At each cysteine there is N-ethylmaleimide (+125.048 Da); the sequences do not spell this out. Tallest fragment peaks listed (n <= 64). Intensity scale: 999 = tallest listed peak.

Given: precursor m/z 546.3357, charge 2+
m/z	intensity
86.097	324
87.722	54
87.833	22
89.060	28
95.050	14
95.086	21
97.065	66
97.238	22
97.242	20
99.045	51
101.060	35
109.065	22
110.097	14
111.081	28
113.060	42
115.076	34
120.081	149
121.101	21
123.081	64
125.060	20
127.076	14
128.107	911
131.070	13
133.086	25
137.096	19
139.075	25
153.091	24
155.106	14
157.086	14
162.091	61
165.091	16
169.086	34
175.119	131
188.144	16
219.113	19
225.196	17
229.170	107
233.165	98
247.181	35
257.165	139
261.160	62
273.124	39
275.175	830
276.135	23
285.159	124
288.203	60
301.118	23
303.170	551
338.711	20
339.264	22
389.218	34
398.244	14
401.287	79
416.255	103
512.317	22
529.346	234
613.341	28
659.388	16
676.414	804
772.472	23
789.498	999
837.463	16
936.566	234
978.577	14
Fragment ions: 175.119 = y1 +R, 288.203 = y2 +L, 401.287 = y3 +L, 529.346 = y4 +Q, 676.414 = y5 +F, 338.711 = y5 2+, 789.498 = y6 +L, 936.566 = y7 +F, 303.170 = b2 +(+42.01)-LF, 416.255 = b3 +L, 512.317 = y4-NH3, 659.388 = y5-NH3, 772.472 = y6-NH3, 285.159 = b2-H2O, 398.244 = b3-H2O, 128.107 = a1, 275.175 = a2, 233.165 = internal FL-CO, 261.160 = internal FL, 276.135 = internal FQ, 389.218 = internal LFQ, 86.097 = immonium L/I, 120.081 = immonium F
Possible sequences: {"(+42.01)-LFLFQLLR": "fair, 75%"}
Neutral mass: 1090.657 Da

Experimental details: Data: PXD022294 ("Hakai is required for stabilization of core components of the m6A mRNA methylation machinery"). Taxon: Drosophila melanogaster. Experimental condition: strain: S2R+; material: cells; silac mix: Hakai knockdown (heavy) vs lacZ control knockdown (light), forward. The digesting enzyme was trypsin. Recorded with HCD fragmentation (instrument: Q Exactive Plus).